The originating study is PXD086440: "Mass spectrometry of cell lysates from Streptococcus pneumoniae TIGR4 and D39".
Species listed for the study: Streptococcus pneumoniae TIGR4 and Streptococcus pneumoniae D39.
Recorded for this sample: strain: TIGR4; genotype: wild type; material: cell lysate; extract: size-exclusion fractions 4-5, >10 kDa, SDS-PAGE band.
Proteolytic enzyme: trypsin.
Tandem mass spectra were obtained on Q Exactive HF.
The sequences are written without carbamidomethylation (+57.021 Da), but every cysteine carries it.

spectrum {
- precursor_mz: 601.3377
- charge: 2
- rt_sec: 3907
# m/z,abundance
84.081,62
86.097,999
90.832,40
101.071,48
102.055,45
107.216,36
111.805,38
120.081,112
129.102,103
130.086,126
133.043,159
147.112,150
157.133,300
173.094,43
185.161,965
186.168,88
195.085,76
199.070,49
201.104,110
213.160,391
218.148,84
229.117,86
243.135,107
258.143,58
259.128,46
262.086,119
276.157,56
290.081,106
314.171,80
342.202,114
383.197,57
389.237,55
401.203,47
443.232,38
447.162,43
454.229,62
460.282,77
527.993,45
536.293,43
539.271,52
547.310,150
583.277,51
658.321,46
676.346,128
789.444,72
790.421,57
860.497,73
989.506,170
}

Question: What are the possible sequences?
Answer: IVEAIESALEK 0.99

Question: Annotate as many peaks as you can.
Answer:
Imm-L/I: 86.097
b2: 213.160
y9: 989.506
y1: 147.112
y5: 547.310
y6: 676.346
y1-NH3: 130.086
b3: 342.202
int(IE): 243.135
y1-H2O: 129.102
int(VE): 229.117
int(EAI): 314.171
y4: 460.282
y7: 789.444
Imm-K-NH3: 84.081
y2-H2O: 258.143
y2: 276.157
y3: 389.237
int(AIES): 401.203
y2-NH3: 259.128
Imm-E: 102.055
y10-NH3 2+: 536.293

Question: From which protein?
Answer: Type I restriction-modification system, S subunit, putative (SPD_0451, A0A0H2ZMF4, Streptococcus pneumoniae), residues 146 to 156.

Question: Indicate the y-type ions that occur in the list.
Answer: y1, y2, y3, y4, y5, y6, y7 and y9.

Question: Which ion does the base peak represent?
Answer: The peak at m/z 86.097 is the ion Imm-L/I, which here means the immonium ion of leucine or isoleucine.

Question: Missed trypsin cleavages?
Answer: Count: 0.